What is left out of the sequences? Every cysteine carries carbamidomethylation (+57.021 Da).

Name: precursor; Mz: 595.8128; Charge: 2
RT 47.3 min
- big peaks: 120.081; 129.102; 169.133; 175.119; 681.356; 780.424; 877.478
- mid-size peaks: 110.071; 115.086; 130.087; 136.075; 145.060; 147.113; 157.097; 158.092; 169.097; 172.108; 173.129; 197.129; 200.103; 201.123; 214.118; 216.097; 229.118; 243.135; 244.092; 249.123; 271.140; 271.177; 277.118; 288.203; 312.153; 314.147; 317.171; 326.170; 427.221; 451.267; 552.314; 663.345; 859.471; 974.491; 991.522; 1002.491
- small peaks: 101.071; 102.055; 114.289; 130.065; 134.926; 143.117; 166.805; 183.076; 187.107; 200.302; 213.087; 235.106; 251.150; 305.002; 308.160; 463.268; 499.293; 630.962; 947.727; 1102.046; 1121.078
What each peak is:
175.119	y1 +R
288.203	y2 +I
451.267	y3 +Y
552.314	y4 +T
681.356	y5 +E
780.424	y6 +V
877.478	y7 +P
991.522	y8 +N
200.103	b2 +[Carbamyl]-GV
314.147	b3 +N
158.092	y1-NH3
271.177	y2-NH3
663.345	y5-H2O
859.471	y7-H2O
974.491	y8-NH3
172.108	a2
169.133	int(PV-CO)
197.129	int(PV)
201.123	int(VE-CO)
214.118	int(VN)
229.118	int(VE)
308.160	int(PVE-H2O)
326.170	int(PVE)
427.221	int(PVET)
102.055	imm. E
136.075	imm. Y
Sequence: [Carbamyl]-GVNPVETYIR - 99%
Mods: carbamylation on the N-terminus
Elemental formula: C52H83N15O17
Theoretical neutral mass: 1189.6091 Da
Share of listed intensity explained: 60%
Cleavages seen: 8 of 9
Protein: Quinone oxidoreductase (CRYZ, Q08257)
Location: 46-55
Protein's organism: Homo sapiens
Neutral mass: 1189.611 Da
Residues whose order the peaks leave open: G1-V2

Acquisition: The sample comes from Homo sapiens. Fragmentation used: HCD.